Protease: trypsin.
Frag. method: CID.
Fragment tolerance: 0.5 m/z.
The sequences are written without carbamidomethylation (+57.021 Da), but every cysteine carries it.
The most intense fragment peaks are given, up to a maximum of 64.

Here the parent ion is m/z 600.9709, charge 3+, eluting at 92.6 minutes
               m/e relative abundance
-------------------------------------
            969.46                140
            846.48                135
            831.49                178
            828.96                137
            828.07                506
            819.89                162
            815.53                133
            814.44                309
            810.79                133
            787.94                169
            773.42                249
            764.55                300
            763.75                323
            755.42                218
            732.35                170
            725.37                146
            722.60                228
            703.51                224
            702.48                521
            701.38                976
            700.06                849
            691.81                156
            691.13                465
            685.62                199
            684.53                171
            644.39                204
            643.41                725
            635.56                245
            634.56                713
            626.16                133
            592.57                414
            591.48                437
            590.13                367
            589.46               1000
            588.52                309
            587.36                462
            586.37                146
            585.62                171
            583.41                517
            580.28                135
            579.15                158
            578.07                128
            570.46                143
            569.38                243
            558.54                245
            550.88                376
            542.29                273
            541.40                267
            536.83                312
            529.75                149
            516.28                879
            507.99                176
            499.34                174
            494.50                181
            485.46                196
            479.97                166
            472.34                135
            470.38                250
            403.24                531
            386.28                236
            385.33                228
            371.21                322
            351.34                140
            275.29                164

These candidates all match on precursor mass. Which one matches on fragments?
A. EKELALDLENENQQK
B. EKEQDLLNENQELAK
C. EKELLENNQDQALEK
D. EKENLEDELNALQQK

D fits best. Series b and y, matched ions: 7 for A, 9 for B, 7 for C and 15 for D.

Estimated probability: 99%
Identified fragments: y2 at 275.29, y3 at 403.24, y4 at 516.28, y5 at 587.36, y6 at 701.38, y6++ at 351.34, y7 at 814.44, y8++ at 472.34, y9++ at 529.75, b8++ at 494.50, b9++ at 550.88, b11++ at 643.41, b12++ at 700.06, b13++ at 763.75, b14++ at 828.07, y5-H2O at 569.38, b6-H2O at 725.37, y6 13C at 702.48, y7 13C at 815.53